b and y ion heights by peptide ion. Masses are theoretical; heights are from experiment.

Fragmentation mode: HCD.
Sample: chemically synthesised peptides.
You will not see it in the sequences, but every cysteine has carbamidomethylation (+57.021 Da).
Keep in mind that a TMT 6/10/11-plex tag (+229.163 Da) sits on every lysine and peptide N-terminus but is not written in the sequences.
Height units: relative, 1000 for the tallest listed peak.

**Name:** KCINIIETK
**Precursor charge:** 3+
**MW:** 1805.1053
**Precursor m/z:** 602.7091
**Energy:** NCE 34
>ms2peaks
294.218 = 50 b1^2+
360.229 = 60 y4^2+
374.233 = 160 b2^2+
376.276 = 250 y1
416.771 = 310 y5^2+
430.775 = 190 b3^2+
473.792 = 110 y6^2+
477.323 = 310 y2
487.797 = 1000 b4^2+
530.334 = 440 y7^2+
544.339 = 810 b5^2+
600.881 = 480 b6^2+
606.366 = 570 y3
665.402 = 260 b7^2+
715.926 = 60 b8^2+
719.450 = 360 y4
747.459 = 20 b2
832.534 = 80 y5
860.543 = 20 b3
946.577 = 90 y6
974.586 = 40 b4
1059.661 = 20 y7
1087.670 = 20 b5
1200.754 = 10 b6
1219.692 = 10 y8
1329.797 = 10 b7

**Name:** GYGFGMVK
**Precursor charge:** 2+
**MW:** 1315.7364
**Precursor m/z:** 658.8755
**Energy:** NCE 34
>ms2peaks
287.192 = 380 b1
376.276 = 1000 y1
450.255 = 470 b2
475.344 = 420 y2
507.276 = 340 b3
606.385 = 220 y3
654.345 = 400 b4
663.406 = 550 y4
711.366 = 340 b5
810.474 = 250 y5
842.407 = 630 b6
867.496 = 560 y6
941.475 = 480 b7
1030.559 = 290 y7

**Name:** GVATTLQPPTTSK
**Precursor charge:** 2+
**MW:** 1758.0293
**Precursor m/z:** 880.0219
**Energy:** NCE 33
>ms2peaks
287.192 = 60 b1
376.276 = 90 y1
386.260 = 150 b2
430.258 = 50 y6^2+
457.297 = 130 b3
463.308 = 80 y2
558.345 = 120 b4
564.355 = 60 y3
659.393 = 180 b5
665.403 = 30 y4
762.456 = 120 y5
772.477 = 220 b6
859.509 = 1000 y6
900.535 = 590 b7
987.567 = 50 y7
997.588 = 10 b8
1100.651 = 30 y8
1201.699 = 30 y9
1302.747 = 20 y10
1373.784 = 20 y11